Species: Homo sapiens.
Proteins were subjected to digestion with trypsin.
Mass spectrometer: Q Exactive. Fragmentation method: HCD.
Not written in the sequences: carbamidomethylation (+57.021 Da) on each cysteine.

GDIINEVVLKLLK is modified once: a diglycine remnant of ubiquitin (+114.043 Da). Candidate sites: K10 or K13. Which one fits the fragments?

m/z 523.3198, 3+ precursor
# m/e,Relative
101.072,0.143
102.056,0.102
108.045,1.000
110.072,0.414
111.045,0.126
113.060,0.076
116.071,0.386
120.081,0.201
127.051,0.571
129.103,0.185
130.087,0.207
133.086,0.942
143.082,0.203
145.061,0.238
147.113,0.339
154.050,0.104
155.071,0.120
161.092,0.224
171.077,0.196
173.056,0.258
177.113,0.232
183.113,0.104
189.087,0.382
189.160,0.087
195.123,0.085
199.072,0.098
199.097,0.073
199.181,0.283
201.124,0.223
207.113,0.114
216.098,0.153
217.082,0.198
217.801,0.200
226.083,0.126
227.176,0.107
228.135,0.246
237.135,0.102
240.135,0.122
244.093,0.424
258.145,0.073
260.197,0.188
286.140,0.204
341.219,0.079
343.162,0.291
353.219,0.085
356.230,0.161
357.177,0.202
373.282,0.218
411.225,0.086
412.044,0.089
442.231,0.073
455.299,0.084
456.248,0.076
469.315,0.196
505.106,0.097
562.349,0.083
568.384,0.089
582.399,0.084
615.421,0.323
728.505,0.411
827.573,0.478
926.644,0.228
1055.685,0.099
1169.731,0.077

The observation of y(1) at 147.113, y(2) at 260.197 and y(3) at 373.282 is consistent with K10 and inconsistent with K13. The modification resides on K10; written in full, GDIINEVVLK[+114.0429]LLK.

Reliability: almost certain, 99%
Fragment matches:
147.11,y(1)
260.20,y(2)
373.28,y(3)
615.42,y(4)
728.51,y(5)
827.57,y(6)
926.64,y(7)
1055.69,y(8)
1169.73,y(9)
173.06,b(2)
286.14,b(3)
129.10,y(1)-H2O
130.09,y(1)-NH3
145.06,a(2)
258.15,a(3)
341.22,internal IIN
343.16,internal NEV
357.18,internal INE
442.23,internal NEVV
455.30,internal VLK[+114.0429]
456.25,internal DIIN
469.32,internal LK[+114.0429]L
568.38,internal VLK[+114.0429]L
582.40,internal LK[+114.0429]LL
102.06,Imm-E